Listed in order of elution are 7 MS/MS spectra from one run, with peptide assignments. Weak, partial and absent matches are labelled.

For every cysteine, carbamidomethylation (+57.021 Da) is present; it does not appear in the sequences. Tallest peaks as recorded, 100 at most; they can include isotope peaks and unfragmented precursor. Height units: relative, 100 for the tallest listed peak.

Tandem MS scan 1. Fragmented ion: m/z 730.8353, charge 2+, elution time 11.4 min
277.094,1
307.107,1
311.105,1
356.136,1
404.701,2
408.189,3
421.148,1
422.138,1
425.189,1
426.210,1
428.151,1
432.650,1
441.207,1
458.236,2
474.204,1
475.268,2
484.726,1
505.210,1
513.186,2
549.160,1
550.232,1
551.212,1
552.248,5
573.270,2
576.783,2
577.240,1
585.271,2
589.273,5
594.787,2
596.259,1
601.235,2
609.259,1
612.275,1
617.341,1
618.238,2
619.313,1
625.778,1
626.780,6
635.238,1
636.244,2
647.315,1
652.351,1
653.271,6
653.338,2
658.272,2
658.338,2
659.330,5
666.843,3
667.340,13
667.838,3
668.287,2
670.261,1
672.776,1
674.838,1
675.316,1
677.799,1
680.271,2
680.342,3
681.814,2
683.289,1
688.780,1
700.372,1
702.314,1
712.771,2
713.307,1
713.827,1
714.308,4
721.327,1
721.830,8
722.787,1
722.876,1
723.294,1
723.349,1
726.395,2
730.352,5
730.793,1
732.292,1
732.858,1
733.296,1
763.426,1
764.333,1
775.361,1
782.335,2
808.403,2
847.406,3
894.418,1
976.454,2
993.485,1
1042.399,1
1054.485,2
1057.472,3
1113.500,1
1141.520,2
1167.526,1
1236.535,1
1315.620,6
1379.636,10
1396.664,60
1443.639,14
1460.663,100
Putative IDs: {"KQM(ox)YLQMNNM(ox)K": 0.90}
Explained peaks: 404.701 b6++, 408.189 y3, 458.236 y4-CH4SO, 505.210 y4-NH3, 550.232 b4-NH3, 589.273 y5-CH4SO, 636.244 y5-NH3, 652.351 a5, 653.271 y5, 658.272 y10-NH3++, 680.342 b5, 721.830 precursor-H2O++, 808.403 b6, 894.418 y7, 993.485 y8-CH4SO, 1057.472 y8, 1167.526 b9, 1460.663 precursor

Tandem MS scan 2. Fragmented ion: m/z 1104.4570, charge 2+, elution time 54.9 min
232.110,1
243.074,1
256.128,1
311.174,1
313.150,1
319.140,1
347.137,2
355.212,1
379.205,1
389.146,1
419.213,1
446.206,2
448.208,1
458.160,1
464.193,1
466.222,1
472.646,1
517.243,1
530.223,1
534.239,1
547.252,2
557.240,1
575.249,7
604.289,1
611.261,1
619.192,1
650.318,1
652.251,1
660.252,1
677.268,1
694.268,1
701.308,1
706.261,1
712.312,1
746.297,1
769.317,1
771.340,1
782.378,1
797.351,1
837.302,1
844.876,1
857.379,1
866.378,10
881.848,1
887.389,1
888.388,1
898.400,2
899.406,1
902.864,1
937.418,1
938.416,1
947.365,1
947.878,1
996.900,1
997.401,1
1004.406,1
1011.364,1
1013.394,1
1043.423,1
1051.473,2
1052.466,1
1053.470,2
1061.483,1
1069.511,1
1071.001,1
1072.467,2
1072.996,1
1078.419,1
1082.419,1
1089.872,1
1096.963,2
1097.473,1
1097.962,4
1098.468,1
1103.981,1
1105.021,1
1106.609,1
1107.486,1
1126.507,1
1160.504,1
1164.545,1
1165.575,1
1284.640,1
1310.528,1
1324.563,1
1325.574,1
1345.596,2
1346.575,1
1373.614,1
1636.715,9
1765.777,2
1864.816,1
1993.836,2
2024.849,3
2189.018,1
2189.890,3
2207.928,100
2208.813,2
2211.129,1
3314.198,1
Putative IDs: {"NTVMACCSSADITM(ox)CLTEK": 0.60, "anything else": 0.40}
Explained peaks: 446.206 b4, 517.243 b5, 650.318 y5, 660.252 b6-NH3, 677.268 b6, 797.351 y6, 837.302 b7, 881.848 y15++, 898.400 y7, 899.406 y7 isotope, 947.365 y16++, 996.900 y17++, 997.401 y17++ isotope, 1011.364 b9, 1072.467 precursor-CH4SO++, 1082.419 b10, 1126.507 y9, 1310.528 b12

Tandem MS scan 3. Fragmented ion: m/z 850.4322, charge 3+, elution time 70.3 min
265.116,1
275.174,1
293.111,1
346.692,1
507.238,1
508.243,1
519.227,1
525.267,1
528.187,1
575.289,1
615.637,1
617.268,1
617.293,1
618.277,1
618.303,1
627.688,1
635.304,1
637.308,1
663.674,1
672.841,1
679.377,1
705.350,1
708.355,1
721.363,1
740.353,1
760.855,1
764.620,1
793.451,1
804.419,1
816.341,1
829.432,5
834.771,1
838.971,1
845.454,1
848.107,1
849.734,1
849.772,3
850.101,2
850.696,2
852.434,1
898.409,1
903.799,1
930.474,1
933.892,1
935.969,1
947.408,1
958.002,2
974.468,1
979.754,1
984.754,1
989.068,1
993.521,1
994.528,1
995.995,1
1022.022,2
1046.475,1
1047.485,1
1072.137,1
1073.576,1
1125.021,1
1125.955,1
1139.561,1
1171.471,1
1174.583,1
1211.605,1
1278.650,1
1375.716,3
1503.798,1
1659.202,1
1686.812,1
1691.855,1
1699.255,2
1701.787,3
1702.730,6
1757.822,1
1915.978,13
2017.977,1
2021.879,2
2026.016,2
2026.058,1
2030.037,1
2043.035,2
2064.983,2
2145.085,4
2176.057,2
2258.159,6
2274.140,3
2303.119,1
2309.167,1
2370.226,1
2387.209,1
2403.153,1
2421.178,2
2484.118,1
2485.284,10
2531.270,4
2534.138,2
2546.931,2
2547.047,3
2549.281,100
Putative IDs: {"KM(ox)NELGEEVKPHFMAIFSAVQK": 0.85, "anything else": 0.15}
Explained peaks: 275.174 y2, 519.227 b4, 679.377 y6, 935.969 b16++, 947.408 b8, 1046.475 b9, 1047.485 b9 isotope, 1174.583 b10, 1278.650 y11, 1375.716 y12, 1503.798 y13, 1686.812 b14, 1757.822 b15, 2017.977 b17, 2176.057 b19, 2274.140 y20, 2403.153 b21, 2421.178 y21, 2549.281 precursor

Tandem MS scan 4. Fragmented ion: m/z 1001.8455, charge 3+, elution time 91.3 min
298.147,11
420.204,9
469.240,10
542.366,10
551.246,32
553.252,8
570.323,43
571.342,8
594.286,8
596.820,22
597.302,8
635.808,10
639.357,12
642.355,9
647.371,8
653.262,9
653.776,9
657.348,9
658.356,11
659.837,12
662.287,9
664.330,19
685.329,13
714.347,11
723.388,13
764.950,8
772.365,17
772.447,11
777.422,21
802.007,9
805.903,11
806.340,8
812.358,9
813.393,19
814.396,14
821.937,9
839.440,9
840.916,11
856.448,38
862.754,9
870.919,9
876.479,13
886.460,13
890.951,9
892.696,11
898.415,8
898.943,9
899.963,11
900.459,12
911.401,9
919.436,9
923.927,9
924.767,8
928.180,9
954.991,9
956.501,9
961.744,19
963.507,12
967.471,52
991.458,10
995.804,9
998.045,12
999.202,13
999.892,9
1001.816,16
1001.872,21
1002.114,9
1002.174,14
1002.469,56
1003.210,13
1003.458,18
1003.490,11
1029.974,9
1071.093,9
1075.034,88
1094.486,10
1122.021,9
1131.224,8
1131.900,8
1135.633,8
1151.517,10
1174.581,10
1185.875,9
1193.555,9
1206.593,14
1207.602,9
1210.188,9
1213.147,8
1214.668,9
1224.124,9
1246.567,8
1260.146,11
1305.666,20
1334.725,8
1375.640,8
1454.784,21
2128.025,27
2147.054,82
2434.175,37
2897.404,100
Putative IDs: {"NTLQLSAQPGSLCGLSAVDQSVLIMESGK": 0.90}
Explained peaks: 420.204 y4, 551.246 y5, 570.323 b5, 657.348 b6, 664.330 y6, 777.422 y7, 856.448 b8, 876.479 y8, 963.507 y9, 1206.593 y11, 1207.602 y11 isotope, 1305.666 y12, 2128.025 b21, 2434.175 y24

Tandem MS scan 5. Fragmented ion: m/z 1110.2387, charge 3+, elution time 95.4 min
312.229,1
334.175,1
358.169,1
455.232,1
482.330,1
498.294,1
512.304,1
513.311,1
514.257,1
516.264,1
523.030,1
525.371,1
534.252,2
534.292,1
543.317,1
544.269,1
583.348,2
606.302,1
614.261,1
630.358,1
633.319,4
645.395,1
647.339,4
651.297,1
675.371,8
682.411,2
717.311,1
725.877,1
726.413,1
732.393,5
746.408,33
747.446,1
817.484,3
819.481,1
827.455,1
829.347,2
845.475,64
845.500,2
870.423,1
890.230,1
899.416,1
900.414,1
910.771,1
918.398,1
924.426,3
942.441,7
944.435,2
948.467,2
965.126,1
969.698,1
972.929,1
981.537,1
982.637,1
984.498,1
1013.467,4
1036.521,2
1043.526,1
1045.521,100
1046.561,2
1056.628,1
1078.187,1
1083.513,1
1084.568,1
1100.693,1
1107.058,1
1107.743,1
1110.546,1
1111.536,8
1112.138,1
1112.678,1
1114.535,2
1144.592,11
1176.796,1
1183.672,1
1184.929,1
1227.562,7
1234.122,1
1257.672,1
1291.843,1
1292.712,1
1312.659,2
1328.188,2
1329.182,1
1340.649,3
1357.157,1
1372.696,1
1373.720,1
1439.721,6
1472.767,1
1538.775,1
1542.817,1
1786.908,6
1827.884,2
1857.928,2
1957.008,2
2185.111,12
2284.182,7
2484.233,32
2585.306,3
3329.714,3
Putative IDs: {"VIVAEYAVPIQDCTNIAVDIVPPSLEDM(ox)LK": 0.90}
Explained peaks: 312.229 b3, 334.175 internal YAV, 512.304 b5, 514.257 y9-H2O++, 614.261 internal PIQDC, 651.297 y5, 675.371 b6, 746.408 b7, 817.484 a8, 845.475 b8, 948.467 y8, 1045.521 y9, 1144.592 y10, 1183.672 b11, 1257.672 y11, 1372.696 y12, 1542.817 y14, 1786.908 b16, 1857.928 b17, 1957.008 b18, 2185.111 b20, 2284.182 b21, 2484.233 y22

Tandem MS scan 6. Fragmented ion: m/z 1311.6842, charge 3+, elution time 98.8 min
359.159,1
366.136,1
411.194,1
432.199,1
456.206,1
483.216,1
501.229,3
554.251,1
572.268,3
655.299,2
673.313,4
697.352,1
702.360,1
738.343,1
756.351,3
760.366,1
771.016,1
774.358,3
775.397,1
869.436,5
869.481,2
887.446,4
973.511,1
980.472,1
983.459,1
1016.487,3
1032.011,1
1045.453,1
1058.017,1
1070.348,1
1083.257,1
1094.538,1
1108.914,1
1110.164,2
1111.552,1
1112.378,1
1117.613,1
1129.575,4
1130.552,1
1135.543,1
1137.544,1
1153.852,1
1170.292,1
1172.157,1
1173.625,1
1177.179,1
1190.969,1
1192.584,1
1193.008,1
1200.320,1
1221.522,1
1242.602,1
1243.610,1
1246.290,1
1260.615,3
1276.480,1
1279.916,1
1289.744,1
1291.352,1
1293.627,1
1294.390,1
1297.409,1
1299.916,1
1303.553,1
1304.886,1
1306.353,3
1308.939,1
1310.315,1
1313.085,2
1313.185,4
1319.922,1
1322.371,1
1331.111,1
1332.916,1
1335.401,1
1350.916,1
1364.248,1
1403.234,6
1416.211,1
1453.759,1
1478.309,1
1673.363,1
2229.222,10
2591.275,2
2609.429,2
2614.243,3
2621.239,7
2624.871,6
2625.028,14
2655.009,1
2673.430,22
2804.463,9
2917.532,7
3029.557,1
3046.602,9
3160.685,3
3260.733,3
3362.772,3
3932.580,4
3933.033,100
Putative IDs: {"GTEAAAATTIEIMPM(ox)SLPGTVMLNRPFLVLIVEDSTK": 0.75, "GTEAAAATTIEIMPMSLPGTVM(ox)LNRPFLVLIVEDSTK": 0.15}
The doubt is over which residue is modified.
Explained peaks (top candidate): 359.159 b4, 483.216 b6-H2O, 501.229 b6, 554.251 b7-H2O, 572.268 b7, 655.299 b8-H2O, 673.313 b8, 756.351 b9-H2O, 774.358 b9, 869.436 b10-H2O, 887.446 b10, 1016.487 b11, 1111.552 b12-H2O, 1129.575 b12, 1242.602 b13-H2O, 1243.610 b13-H2O isotope, 1260.615 b13, 2229.222 y20, 2609.429 y24-CH4SO, 2673.430 y24, 2804.463 y25, 2917.532 y26, 3029.557 b29, 3046.602 y27, 3260.733 y29, 3933.033 precursor

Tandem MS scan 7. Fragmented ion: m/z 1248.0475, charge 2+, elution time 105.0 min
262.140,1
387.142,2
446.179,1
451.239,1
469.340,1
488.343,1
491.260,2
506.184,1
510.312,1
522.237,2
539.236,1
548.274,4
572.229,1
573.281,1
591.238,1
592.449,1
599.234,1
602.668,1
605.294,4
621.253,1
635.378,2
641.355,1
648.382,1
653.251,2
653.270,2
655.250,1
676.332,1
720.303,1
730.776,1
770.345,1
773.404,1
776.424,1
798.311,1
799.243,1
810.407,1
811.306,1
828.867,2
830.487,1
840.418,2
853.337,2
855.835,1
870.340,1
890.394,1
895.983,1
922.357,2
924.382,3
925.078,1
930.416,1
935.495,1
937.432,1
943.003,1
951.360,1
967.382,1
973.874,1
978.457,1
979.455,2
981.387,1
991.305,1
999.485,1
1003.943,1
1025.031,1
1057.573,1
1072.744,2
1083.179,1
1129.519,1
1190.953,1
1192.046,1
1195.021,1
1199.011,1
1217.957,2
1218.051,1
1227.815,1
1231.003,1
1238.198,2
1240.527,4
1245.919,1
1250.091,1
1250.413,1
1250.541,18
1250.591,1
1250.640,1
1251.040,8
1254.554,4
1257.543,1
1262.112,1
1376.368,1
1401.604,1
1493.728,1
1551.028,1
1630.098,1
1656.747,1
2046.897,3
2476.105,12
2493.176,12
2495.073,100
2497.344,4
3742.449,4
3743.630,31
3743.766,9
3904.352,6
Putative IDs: {"DSMGVFTDAGLM(ox)FESNTAGGTNTR": 0.70, "DSM(ox)GVFTDAGLMFESNTAGGTNTR": 0.15}
The doubt is over which residue is modified.
Explained peaks (top candidate): 491.260 y4, 548.274 y5, 605.294 y6, 676.332 y7, 720.303 b7-H2O, 853.337 b8, 924.382 b9, 978.457 y10, 981.387 b10, 1254.554 y12, 1401.604 y13, 2495.073 precursor

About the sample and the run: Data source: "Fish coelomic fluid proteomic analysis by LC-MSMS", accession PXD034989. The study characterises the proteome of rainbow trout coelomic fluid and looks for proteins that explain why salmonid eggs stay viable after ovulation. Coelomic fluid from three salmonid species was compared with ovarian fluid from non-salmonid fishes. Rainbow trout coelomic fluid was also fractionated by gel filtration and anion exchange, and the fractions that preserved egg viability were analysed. The digesting enzyme was trypsin. Measured on timsTOF Pro.